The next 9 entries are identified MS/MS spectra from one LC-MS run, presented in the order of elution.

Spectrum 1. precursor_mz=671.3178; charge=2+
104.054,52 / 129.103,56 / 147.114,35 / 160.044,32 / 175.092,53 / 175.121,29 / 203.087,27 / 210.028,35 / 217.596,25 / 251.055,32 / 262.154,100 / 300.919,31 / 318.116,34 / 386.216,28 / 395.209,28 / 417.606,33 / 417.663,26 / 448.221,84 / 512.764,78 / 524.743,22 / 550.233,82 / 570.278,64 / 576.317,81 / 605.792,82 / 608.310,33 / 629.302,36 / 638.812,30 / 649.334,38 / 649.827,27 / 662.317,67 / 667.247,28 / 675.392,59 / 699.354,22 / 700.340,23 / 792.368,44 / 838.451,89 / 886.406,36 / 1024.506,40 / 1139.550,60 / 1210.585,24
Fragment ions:
y1	175.121
y2	262.154
y4	448.221
y5	576.317
y6	675.392
y7	838.451
y9++	512.764
y10	1139.550
y10++	570.278
y11	1210.585
y11++	605.792
b2	203.087
b3	318.116
b6	667.247
a2	175.092
parent-H2O++	662.317
Imm-M	104.054
Match: MADGEYVKGESR [confident, 99%]
Modifications: none
Calculated mass: 1340.6031 Da
Precursor mass error: +13.4 ppm
Order taken from the database: G4-E5, G9-E10

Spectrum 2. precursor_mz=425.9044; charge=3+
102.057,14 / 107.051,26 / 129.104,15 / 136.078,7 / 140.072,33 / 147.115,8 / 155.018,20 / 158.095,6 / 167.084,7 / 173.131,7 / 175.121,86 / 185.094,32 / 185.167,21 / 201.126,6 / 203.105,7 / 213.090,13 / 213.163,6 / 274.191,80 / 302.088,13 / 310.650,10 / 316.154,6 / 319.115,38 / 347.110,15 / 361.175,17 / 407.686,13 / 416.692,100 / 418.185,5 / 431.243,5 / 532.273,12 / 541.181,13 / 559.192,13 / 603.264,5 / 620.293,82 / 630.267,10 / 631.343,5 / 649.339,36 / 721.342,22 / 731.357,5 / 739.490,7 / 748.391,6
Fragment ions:
y1	147.115
y6	748.391
y7++	431.243
y9++	532.273
b2	213.163
y1-H2O	129.104
a2	185.167
Imm-E	102.057
Match: VLSDLQTDEKK [fairly confident, 90%]
Modifications: none
Calculated mass: 1274.6718 Da
Precursor mass error: +15.3 ppm
Source protein: P-type Ca(2+) transporter (KII88_09400, A0AB35G163)
Species: Leuconostoc gelidum
Order taken from the database: V1-L2, S3-D4, Q6-K10

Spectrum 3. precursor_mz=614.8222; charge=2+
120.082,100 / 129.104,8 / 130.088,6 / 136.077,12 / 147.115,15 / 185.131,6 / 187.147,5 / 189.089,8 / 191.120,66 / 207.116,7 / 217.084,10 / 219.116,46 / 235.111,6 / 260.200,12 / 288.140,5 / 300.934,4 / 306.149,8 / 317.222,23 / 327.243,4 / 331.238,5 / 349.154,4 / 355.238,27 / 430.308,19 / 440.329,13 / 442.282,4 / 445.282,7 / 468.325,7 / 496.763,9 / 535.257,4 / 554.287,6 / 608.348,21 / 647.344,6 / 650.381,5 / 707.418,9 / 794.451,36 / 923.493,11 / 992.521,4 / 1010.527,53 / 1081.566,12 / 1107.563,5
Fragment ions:
y1	147.115
y2	260.200
y3	331.238
y4	445.282
y5	608.348
y6	707.418
y7	794.451
y8	923.493
y9	1010.527
y10	1081.566
b2	219.116
b3	306.149
y1-H2O	129.104
y1-NH3	130.088
y9-H2O	992.521
y9-H2O++	496.763
b3-H2O	288.140
a2	191.120
internal AI	185.131
internal SE-CO	189.089
internal SE	217.084
internal YNA	349.154
Imm-F	120.082
Imm-Y	136.077
Match: FASESVYNAIK [confident, 99%]
Modifications: none
Calculated mass: 1227.6136 Da
Precursor mass error: +13.3 ppm
Source protein: Aldehyde-alcohol dehydrogenase (adhE, A0AB35G039)
Species: Leuconostoc gelidum
Order taken from the database: none

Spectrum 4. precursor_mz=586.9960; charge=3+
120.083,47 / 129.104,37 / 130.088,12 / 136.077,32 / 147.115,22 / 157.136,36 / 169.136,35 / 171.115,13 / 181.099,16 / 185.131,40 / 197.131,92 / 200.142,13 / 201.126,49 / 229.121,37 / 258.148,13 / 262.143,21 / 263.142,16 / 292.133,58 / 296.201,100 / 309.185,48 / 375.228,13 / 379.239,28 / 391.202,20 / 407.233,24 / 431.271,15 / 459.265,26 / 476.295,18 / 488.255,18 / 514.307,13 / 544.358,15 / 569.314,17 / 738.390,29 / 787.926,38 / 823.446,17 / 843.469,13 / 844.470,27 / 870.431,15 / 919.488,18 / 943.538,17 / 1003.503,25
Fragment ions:
y1	147.115
y2	262.143
y8	919.488
y13++	738.390
y14++	787.926
y15++	823.446
b2	185.131
y1-H2O	129.104
y1-NH3	130.088
a2	157.136
internal KTTQ	459.265
Match: LAVAEDIKTTQDLVDK [fairly confident, 90%]
Modifications: none
Calculated mass: 1757.9411 Da
Precursor mass error: +14.2 ppm
Order taken from the database: A4-K8, T9-V14

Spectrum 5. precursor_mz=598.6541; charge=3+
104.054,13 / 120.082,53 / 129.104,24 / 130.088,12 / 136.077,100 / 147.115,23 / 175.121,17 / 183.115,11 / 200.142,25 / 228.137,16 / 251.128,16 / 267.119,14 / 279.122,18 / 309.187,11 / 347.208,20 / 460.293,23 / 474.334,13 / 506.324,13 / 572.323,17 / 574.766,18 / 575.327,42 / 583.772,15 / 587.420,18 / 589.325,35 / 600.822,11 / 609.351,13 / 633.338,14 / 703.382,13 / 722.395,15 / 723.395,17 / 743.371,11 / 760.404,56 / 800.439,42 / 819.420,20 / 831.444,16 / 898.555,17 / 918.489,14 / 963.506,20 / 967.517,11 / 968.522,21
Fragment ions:
y1	175.121
y3	347.208
y4	460.293
y5	575.327
y6	703.382
y7	760.404
y8	831.444
b5	572.323
b7	800.439
b8	963.506
y7-NH3	743.371
Imm-Y	136.077
Match: KGTWVIDYAGQDLTAR [confident, 99%]
Modifications: none
Calculated mass: 1792.9108 Da
Precursor mass error: +16.5 ppm
Order taken from the database: K1-V5, I6-D7, T14-A15

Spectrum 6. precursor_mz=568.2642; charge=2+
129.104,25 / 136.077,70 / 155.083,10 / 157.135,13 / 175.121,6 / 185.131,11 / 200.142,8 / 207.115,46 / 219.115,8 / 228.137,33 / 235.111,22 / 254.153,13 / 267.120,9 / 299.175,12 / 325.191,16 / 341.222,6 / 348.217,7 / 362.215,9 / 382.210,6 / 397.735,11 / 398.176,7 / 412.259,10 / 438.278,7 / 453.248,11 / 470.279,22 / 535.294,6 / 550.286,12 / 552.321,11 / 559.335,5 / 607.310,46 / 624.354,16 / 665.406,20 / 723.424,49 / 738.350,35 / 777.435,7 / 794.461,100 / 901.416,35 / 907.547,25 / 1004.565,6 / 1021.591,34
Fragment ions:
y1	175.121
y4	550.286
y5	607.310
y6	738.350
y7	901.416
b2	235.111
b3	398.176
a2	207.115
Imm-Y	136.077
Match: AYYMGPMFR [confident, 99%]
Modifications: none
Calculated mass: 1134.4991 Da
Precursor mass error: +13.0 ppm
Source protein: Histidine--tRNA ligase (hisS, A0ABS7V4L8)
Species: Leuconostoc gelidum
Order taken from the database: A1-Y2, P6-F8

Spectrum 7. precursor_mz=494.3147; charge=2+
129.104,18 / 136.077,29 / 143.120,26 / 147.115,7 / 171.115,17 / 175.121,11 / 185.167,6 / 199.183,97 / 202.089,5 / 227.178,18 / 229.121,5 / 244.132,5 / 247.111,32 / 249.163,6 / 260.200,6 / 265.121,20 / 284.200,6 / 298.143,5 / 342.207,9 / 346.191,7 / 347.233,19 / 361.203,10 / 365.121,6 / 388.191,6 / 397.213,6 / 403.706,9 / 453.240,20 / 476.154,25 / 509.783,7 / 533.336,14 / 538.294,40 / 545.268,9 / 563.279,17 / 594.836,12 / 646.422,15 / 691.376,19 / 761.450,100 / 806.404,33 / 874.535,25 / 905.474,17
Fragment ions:
y1	147.115
y2	260.200
y3	347.233
y5	533.336
y6	646.422
y7	761.450
y8	874.535
b2	227.178
b3	342.207
y1-H2O	129.104
a2	199.183
internal ID	229.121
Match: IIDLSVSLK [confident, 99%]
Modifications: none
Calculated mass: 986.6012 Da
Precursor mass error: +13.8 ppm
Order taken from the database: S5-V6

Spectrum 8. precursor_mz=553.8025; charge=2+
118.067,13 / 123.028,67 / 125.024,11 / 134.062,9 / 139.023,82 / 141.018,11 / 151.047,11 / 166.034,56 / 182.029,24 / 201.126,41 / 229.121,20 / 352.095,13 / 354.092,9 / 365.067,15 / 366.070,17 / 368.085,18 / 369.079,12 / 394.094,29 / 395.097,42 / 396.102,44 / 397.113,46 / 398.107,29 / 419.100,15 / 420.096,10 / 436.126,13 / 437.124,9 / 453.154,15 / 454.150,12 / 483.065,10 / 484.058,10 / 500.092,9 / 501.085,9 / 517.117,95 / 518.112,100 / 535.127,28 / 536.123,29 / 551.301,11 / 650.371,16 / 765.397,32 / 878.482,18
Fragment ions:
y4	551.301
y5	650.371
y6	765.397
y7	878.482
b2	229.121
a2	201.126
Match: DLIDVQFTR [fairly confident, 90%]
Modifications: none
Calculated mass: 1105.5768 Da
Precursor mass error: +12.3 ppm
Order taken from the database: D1-L2, Q6-R9

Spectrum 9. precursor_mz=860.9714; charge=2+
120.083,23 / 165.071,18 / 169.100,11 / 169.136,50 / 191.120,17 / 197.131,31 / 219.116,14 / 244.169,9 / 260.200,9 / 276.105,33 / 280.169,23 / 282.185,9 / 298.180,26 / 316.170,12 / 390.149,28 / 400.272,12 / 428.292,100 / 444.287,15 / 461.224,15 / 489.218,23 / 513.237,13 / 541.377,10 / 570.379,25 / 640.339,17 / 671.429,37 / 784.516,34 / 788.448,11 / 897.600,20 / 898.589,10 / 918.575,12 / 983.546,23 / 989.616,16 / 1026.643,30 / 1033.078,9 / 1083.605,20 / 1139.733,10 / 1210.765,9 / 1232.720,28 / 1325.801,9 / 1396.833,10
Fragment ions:
y2	260.200
y4	428.292
y5	541.377
y8	918.575
y9	989.616
y11	1232.720
b2	276.105
b3	390.149
b4	489.218
a4	461.224
internal IPA	282.185
Match: M(ox)QNVGWAYTLIPAIK [confident, 99%]
Modifications: oxidation on M1
Calculated mass: 1719.9018 Da
Precursor mass error: +15.4 ppm
Order taken from the database: M1-Q2, G5-W6, Y8-L10, P12-A13, I14-K15

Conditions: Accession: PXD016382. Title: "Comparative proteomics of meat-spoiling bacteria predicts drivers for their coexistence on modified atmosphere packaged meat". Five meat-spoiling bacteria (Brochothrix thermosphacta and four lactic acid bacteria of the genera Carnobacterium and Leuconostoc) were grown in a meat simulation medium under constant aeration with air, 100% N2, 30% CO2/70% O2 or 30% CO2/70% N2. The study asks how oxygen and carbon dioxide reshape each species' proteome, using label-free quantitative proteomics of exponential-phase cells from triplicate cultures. Recorded for this sample: material: bacterial cells; medium: meat simulation medium; time: exponential growth phase. Proteolytic enzyme: trypsin. The instrument was Q Exactive HF-X, and the fragmentation method was HCD.